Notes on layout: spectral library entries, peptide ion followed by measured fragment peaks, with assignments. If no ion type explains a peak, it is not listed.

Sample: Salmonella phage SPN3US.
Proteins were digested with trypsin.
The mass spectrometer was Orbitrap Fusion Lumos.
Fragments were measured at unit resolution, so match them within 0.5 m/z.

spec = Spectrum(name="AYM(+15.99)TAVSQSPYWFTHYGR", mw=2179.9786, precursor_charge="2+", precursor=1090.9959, mz=np.array([120.1, 136.1, 207.2, 232.1, 235.1, 382.2, 395.0, 465.1, 483.1, 532.2, 536.2, 554.1, 613.8, 633.3, 635.3, 780.4, 1226.5, 1313.4]), int=np.array([22, 45, 28, 63, 29, 30, 37, 72, 31, 38, 83, 37, 27, 44, 38, 36, 100, 62]), ann=["F immonium", "Y immonium", "a2", "y2", "b2", "b3", "y3", "b4-H2O", "b4", "y4", "b5-H2O", "b5", "y9++", "y5", "b6-H2O", "y6", "y9", "y10"])
Reliability: near certain